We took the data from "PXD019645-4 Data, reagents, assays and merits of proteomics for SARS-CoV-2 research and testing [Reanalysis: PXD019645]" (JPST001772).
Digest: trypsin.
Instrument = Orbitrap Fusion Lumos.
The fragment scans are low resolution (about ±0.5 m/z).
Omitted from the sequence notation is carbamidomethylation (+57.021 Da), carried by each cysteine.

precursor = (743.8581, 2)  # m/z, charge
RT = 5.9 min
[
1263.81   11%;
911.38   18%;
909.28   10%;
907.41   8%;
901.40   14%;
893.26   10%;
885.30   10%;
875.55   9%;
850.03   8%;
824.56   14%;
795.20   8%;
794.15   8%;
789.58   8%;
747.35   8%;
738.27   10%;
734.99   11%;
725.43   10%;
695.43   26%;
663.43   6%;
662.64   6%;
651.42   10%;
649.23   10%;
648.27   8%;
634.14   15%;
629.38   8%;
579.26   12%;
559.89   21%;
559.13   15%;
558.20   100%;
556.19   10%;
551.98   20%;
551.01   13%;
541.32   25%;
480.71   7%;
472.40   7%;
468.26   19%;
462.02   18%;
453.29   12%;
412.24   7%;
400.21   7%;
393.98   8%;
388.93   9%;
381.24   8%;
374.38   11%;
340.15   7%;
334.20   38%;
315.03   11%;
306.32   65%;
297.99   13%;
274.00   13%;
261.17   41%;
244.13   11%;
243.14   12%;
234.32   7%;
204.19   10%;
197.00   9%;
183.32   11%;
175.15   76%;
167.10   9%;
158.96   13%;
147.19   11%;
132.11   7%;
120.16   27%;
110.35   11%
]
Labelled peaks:
147.19 → y1
158.96 → immonium W
243.14 → y2-H2O
261.17 → y2
306.32 → a2
334.20 → b2
374.38 → y3
462.02 → b3
541.32 → y5-NH3
558.20 → y5
695.43 → y6
734.99 → p-H2O++
824.56 → y7
911.38 → y8 or b7-H2O
Best candidate: FWQNSEHPSINK (prob. 99%)
Precursor error: +1.1 ppm
Cleavages seen: 8 of 11
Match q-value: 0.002